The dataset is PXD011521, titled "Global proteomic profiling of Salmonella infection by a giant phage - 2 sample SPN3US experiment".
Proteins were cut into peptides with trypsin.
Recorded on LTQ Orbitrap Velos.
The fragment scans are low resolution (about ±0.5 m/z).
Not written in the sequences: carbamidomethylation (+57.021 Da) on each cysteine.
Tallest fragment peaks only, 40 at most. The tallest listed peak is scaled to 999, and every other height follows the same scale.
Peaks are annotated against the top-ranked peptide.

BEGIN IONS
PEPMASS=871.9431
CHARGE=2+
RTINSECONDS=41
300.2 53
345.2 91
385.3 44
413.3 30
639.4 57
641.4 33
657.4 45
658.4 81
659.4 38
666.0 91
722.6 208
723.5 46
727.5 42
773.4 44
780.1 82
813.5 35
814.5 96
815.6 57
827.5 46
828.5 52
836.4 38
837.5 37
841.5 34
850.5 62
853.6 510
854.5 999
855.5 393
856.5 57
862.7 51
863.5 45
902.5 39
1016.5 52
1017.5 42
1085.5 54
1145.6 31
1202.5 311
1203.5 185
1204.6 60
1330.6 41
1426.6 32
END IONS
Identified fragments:
- y11, 1202.5
- y13^2+, 722.6
- y11 isotope, 1203.5
- y12^2+, 666.0
- y14^2+, 780.1
- y6, 658.4
- b10, 1085.5
- y9, 1016.5
- y7, 773.4
- a4, 385.3
- y9 isotope, 1017.5
- b7, 727.5
- y12, 1330.6
- y8, 902.5
- y6 isotope, 659.4
- a8, 813.5
- b8, 841.5
- y6-17, 641.4
- b13, 1426.6
- y10, 1145.6
- b4, 413.3
Peptide: IADLKGQ[Deamidated]NEDQNVGIK
Assignment confidence: 85%
Not ruled out: IADLKGQN[Deamidated]EDQNVGIK - 15%
The fragments leave the site open.
Theoretical neutral mass: 1741.8846 Da
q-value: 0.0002